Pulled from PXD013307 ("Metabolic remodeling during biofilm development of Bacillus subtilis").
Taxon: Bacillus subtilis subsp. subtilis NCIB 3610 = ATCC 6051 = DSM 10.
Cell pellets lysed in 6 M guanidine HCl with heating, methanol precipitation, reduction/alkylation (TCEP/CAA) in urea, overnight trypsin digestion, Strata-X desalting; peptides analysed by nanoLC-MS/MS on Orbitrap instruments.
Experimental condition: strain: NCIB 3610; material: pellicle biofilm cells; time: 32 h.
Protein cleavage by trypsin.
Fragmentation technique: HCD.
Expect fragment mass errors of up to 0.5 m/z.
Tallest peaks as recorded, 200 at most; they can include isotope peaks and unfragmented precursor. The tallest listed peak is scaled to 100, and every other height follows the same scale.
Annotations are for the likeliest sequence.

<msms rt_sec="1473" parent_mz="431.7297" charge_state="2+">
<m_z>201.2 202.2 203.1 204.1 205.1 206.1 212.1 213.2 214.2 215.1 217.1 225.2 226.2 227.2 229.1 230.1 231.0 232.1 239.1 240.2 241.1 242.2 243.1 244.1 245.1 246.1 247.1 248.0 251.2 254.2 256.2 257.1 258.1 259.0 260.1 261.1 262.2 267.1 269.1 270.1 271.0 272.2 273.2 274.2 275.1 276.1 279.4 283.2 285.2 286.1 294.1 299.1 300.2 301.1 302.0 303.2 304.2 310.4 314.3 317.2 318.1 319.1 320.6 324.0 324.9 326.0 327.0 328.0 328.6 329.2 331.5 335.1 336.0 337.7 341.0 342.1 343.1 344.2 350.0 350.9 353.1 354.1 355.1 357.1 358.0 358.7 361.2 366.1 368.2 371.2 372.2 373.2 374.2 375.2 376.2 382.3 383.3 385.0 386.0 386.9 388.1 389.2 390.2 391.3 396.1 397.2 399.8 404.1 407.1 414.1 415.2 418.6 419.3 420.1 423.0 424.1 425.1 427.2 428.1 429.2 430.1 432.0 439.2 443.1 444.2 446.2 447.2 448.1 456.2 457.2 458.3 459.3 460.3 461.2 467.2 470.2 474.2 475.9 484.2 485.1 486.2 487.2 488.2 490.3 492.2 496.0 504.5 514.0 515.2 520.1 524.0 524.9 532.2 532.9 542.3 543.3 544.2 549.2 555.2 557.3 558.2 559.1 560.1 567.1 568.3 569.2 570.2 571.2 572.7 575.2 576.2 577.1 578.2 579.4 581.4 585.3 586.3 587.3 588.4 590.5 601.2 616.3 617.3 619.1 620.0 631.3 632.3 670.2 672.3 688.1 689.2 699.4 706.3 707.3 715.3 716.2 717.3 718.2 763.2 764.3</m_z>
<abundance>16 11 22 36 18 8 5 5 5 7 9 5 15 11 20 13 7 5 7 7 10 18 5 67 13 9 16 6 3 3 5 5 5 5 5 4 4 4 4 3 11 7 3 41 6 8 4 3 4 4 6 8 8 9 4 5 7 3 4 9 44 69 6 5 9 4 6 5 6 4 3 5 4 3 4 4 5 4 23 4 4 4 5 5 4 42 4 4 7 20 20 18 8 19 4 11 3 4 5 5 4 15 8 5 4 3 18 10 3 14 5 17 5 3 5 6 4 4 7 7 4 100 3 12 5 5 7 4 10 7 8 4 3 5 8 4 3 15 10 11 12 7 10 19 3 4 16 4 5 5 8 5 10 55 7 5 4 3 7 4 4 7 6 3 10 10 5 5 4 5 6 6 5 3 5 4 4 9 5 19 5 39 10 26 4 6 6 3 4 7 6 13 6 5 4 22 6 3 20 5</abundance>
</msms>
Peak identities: 244.1 y2, 616.3 y6, 247.1 b2, 619.1 b6, 716.2 b7, 286.1 b3-H2O, 601.2 b6-H2O, 276.1 a3, 375.2 y3 or b4, 488.2 y4 or b5, 617.3 y6 M+1, 620.0 b6 M+1, 717.3 b7 M+1
Plausible peptides:
1. VM[Oxidation]GAIMPK - 0.99
PTMs: oxidation on M2; Molecular formula: C37H67N9O10S2; Mass error: -0.4 ppm; Intensity explained: 12%; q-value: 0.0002; From protein: Uncharacterized protein YqeY (yqeY, P54464); Residues whose order the peaks leave open: V1-M2, G3-M6